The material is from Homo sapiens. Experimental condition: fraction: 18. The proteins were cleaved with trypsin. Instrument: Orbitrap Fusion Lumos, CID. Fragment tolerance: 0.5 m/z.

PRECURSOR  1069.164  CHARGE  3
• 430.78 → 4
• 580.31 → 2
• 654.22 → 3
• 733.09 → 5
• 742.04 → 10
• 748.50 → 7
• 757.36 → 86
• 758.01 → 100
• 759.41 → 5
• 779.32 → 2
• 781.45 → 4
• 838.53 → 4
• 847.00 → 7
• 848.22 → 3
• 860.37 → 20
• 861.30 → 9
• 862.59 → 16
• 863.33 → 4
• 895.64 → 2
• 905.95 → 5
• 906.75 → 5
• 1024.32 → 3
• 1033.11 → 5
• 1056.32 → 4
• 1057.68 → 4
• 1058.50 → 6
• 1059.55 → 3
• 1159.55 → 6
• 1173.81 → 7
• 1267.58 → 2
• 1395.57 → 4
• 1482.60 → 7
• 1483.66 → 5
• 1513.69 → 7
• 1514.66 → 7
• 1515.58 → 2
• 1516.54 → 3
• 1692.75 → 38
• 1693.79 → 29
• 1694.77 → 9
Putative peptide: [TMT6plex]-YSLADQTSGDQSPLPPC[Carbamidomethyl]TPTPPC[Carbamidomethyl]AEMR
Confidence: 0.90
Also possible: n/a
Modified residues: a TMT 6/10/11-plex tag on the N-terminus, carbamidomethylation on C17 and carbamidomethylation on C23 | Molecular formula: C132[13C]4H214N35[15N]O47S3 | Matched intensity: 65% | Backbone bonds with an ion: 9 of 26 | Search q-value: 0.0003 | Protein: Tyrosine-protein phosphatase non-receptor type 11 (PTPN11, Q06124) | Location: 547-573 | Taxon: Homo sapiens | Neutral mass: 3204.470 Da | Residues whose order the peaks leave open: Y1-D5, Q6-D10, P13-L14, P16-C17, P19-T20, P21-R27
Annotation: 860.37: y7, 430.78: y7^2, 1058.50: y9, 1159.55: y10, 580.31: y10^2, 1513.69: y13, 757.36: y13^2, 862.59: y15^2, 905.95: y16^2, 779.32: b5, 1267.58: b10, 1395.57: b11, 1482.60: b12, 742.04: b12^2, 1692.75: b14, 847.00: b14^2, 895.64: b15^2, 1173.81: b20^2, 748.50: y13-H2O^2, 781.45: b13-H2O^2, 861.30: y7+i, 1059.55: y9+i, 1483.66: b12+i, 1514.66: y13+i, 1693.79: b14+i